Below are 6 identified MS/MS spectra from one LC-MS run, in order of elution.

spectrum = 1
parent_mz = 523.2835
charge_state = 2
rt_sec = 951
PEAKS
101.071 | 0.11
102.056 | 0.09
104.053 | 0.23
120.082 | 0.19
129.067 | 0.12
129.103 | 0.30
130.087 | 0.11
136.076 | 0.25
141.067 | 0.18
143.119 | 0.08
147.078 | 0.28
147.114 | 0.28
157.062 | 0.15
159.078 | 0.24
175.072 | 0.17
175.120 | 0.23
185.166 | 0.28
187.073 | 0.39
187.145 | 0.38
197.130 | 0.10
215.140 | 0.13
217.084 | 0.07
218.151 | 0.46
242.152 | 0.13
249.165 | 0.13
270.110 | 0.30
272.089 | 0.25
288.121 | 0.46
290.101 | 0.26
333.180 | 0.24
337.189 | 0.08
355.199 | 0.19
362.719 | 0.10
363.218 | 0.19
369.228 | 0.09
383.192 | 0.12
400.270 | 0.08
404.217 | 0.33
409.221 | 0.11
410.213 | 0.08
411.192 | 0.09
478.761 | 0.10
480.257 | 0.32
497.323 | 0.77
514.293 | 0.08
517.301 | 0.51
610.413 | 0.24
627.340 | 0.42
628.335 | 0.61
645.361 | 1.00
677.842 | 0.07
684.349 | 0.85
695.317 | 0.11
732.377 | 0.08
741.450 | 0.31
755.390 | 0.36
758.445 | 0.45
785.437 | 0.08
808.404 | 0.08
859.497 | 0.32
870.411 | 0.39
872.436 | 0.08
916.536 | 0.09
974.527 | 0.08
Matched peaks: y1+ (147.114), y2+ (218.151), y3+ (333.180), y4+ (404.217), y5+ (517.301), y6+ (645.361), y7+ (758.445), y8+ (859.497), y9+ (974.527), b2+ (187.073), b3+ (288.121), y1-H2O+ (129.103), y1-NH3+ (130.087), y6-NH3+ (628.335), y9-H2O++ (478.761), b3-H2O+ (270.110), b4-H2O+ (383.192), a2+ (159.078), TI-CO internal (187.145), TI-H2O internal (197.130), TI internal (215.140), DT internal (217.084), IQ internal (242.152), immonium Q (101.071)
Top hit: ADTIQLADAK (99%)
Mods: none
Elemental formula: C44H76N12O17
Share of listed intensity explained: 47%
Probable co-eluting peptide: SSDAGFAYAR (2+), giving b2+ (175.072), y1+ (175.120), b3+ (290.101), y3+ (409.221), y4+ (480.257), y6+ (684.349), y7+ (755.390), y8+ (870.411)

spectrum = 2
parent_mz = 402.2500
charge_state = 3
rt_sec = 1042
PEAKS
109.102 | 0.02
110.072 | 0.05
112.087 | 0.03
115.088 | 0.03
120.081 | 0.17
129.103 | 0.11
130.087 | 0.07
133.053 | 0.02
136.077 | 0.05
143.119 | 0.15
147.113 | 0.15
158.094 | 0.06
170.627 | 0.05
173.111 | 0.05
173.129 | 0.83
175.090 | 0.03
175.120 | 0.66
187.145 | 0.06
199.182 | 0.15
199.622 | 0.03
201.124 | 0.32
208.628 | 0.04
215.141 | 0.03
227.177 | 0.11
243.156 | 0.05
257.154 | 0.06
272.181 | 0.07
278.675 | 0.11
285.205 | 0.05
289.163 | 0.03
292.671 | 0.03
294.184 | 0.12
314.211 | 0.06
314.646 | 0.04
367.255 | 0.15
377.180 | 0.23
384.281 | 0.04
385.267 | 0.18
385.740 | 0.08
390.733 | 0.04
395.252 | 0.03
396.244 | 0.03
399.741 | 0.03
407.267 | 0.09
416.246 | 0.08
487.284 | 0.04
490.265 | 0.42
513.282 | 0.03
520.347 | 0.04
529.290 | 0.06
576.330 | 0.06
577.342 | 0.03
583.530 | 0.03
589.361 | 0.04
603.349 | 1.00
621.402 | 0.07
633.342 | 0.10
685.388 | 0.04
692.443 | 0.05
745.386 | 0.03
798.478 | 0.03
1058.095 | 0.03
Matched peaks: y1+ (147.113), y2+ (294.184), y3+ (407.267), y4+ (520.347), y5+ (621.402), y6+ (692.443), y7++ (395.252), b2+ (285.205), b3+ (416.246), b3++ (208.628), b4++ (257.154), b5++ (292.671), b6+ (685.388), b7+ (798.478), b7++ (399.741), y1-H2O+ (129.103), y1-NH3+ (130.087), b3-H2O++ (199.622), b7-H2O++ (390.733), p-H2O+++ (396.244), immonium R-NH3 (112.087), immonium F (120.081)
Top hit: RKMPATILFK (99%)
Mods: none
Elemental formula: C56H97N15O12S
Share of listed intensity explained: 20%

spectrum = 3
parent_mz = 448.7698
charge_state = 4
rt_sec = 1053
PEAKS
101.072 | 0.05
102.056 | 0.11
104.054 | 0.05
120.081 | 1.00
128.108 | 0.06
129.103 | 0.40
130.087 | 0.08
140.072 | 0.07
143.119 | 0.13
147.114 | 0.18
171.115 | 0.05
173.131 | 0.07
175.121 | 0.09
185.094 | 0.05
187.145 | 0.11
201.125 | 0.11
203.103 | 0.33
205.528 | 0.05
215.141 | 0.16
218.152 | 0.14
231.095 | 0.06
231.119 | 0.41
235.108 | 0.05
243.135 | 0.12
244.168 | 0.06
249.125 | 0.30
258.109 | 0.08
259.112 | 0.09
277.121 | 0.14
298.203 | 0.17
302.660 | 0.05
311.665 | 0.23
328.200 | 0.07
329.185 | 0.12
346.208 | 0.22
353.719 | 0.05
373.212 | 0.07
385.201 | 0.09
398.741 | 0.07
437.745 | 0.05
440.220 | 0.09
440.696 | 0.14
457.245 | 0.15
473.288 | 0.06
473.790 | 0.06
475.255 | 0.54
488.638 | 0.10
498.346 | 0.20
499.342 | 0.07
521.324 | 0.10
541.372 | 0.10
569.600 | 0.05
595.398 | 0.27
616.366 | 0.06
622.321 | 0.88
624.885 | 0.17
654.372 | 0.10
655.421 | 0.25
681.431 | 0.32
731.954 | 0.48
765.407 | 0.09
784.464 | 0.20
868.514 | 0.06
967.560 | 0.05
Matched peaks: y1+ (175.121), y4+ (498.346), y5+ (595.398), y5++ (298.203), y11++ (624.885), y12++ (681.431), y13++ (731.954), y14+++ (521.324), y11-NH3++ (616.366), a2+ (203.103), immonium Q (101.072), immonium E (102.056)
Top hit: TEVTLSRPGQKPPLLR (90%)
Mods: none
Elemental formula: C79H138N24O23
Share of listed intensity explained: 23%

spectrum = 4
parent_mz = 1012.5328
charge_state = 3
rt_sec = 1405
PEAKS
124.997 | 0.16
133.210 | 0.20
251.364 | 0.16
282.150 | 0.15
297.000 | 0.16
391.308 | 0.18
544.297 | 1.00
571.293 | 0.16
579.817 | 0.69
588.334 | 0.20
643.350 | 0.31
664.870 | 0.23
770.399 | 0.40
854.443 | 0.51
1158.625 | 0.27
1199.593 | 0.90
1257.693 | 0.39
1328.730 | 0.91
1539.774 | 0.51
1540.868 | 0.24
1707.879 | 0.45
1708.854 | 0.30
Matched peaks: y6+ (643.350), y12+ (1199.593), y16+ (1539.774), y16++ (770.399), y18+ (1707.879), y18++ (854.443), b6+ (588.334), b11++ (544.297), b12+ (1158.625), b12++ (579.817), b13+ (1257.693), b14+ (1328.730), b14++ (664.870), b12-NH3++ (571.293)
Top hit: KSTVATPPSFAAVAPAPATAPAATSEPQKAEA (90%)
Mods: none
Elemental formula: C134H215N35O45
Share of listed intensity explained: 82%

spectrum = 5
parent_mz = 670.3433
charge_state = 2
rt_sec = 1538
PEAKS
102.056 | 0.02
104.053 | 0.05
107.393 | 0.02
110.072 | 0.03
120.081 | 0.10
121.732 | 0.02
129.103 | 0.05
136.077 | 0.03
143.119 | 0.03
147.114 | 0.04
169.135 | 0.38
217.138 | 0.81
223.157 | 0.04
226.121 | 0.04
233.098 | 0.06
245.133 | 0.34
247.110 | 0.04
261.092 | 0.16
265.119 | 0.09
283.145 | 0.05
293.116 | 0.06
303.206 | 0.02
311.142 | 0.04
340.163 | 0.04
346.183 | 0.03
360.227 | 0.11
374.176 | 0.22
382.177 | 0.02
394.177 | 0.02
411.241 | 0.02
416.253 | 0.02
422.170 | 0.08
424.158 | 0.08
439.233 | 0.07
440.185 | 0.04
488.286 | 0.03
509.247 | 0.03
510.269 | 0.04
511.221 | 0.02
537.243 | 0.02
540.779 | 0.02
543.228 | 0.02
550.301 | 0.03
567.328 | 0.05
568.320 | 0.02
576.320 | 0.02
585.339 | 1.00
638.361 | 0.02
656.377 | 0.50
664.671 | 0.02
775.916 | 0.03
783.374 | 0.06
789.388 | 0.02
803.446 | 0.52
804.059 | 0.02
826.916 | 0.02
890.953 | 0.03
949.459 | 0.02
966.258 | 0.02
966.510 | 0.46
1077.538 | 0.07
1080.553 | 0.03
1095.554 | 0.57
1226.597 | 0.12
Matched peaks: y1+ (147.114), y3+ (303.206), y4+ (360.227), y5+ (488.286), y6+ (585.339), y7+ (656.377), y8+ (803.446), y9+ (966.510), y10+ (1095.554), y11+ (1226.597), b2+ (245.133), b3+ (374.176), b4+ (537.243), y1-H2O+ (129.103), y10-H2O+ (1077.538), a2+ (217.138), a3+ (346.183), a4+ (509.247), PQ internal (226.121), ME-CO internal (233.098), ME internal (261.092), EY-CO internal (265.119), YF-CO internal (283.145), EY internal (293.116), YF internal (311.142), PQGG internal (340.163), YFA internal (382.177), MEY internal (424.158), PQGGV internal (439.233), EYF internal (440.185), EYFA internal (511.221), immonium E (102.056), immonium M (104.053), immonium F (120.081), immonium Y (136.077)
Top hit: IMEYFAPQGGVK (99%)
Mods: none
Elemental formula: C62H94N14O17S
Share of listed intensity explained: 84%

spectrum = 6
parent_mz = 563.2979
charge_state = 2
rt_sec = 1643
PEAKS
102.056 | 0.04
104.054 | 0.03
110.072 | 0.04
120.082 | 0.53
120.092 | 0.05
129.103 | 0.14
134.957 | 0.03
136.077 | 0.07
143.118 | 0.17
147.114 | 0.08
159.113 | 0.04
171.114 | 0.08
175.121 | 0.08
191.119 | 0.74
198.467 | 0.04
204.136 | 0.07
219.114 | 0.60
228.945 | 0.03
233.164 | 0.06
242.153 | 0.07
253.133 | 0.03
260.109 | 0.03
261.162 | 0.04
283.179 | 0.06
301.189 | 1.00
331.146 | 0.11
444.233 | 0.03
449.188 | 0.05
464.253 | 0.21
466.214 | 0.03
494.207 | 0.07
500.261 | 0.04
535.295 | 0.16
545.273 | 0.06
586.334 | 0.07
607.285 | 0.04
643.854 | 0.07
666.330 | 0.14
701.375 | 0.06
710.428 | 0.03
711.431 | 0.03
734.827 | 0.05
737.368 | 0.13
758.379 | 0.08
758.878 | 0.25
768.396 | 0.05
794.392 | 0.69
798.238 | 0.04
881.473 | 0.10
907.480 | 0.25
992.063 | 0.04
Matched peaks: y1+ (147.114), y2+ (204.136), y3+ (301.189), y4+ (464.253), y5+ (535.295), y6+ (666.330), y7+ (737.368), y8+ (794.392), y9+ (907.480), b2+ (219.114), y1-H2O+ (129.103), y3-H2O+ (283.179), a2+ (191.119), LG-CO internal (143.118), LG internal (171.114), FL-CO internal (233.164), LGA internal (242.153), GAM internal (260.109), FL internal (261.162), GAMA internal (331.146), immonium M (104.054), immonium F (120.082), immonium Y (136.077)
Top hit: AFLGAMAYPGK (99%)
Mods: none
Elemental formula: C53H80N12O13S
Share of listed intensity explained: 78%

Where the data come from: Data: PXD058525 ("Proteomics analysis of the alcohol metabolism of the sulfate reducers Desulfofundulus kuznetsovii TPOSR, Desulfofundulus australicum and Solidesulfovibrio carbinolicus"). The sample: material: cells; genotype: wild type; treatment: electron donor: ethanol; dose: 20 mM; medium: sulfate basal medium with cobalt and vitamin B12; time: mid-exponential phase. The proteins were cleaved with trypsin. Recorded with HCD fragmentation (instrument: Orbitrap Exploris 480).